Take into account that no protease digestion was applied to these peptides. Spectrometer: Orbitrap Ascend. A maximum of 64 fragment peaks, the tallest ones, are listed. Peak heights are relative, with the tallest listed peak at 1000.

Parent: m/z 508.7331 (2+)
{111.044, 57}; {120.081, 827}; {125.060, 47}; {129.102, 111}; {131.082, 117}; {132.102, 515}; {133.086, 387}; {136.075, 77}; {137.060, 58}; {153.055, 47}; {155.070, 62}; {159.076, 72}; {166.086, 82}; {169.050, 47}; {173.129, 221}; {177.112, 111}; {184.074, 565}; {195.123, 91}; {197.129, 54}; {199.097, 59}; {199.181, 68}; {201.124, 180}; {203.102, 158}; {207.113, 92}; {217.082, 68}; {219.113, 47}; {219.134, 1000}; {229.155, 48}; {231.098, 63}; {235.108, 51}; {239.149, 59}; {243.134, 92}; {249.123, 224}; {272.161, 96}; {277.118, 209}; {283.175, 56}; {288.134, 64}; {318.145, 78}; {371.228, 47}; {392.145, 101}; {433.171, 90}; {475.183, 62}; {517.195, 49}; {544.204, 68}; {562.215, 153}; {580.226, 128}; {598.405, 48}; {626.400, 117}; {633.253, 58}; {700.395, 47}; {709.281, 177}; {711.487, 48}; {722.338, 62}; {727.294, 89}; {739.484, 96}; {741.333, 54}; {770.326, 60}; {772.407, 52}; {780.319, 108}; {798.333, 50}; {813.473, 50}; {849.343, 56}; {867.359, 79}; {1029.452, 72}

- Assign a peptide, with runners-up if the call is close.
  FEDTSFASL
Est. probability: 99%

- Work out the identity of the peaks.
  219.13 -> y2+, 120.08 -> imm F, 132.10 -> y1+, 249.12 -> a2+, 277.12 -> b2+, 201.12 -> y2-H2O+, 709.28 -> b6-H2O+, 562.22 -> b5-H2O+, 580.23 -> b5+, 131.08 -> int. AS-CO, 780.32 -> b7-H2O+, 392.15 -> b3+, 272.16 -> y3-H2O+, 207.11 -> int. SF-CO, 727.29 -> b6+, 867.36 -> b8-H2O+, 159.08 -> int. AS, 217.08 -> int. DT, 722.34 -> y7-H2O+, 475.18 -> b4-H2O+, 235.11 -> int. SF, 798.33 -> b7+, 219.11 -> int. FA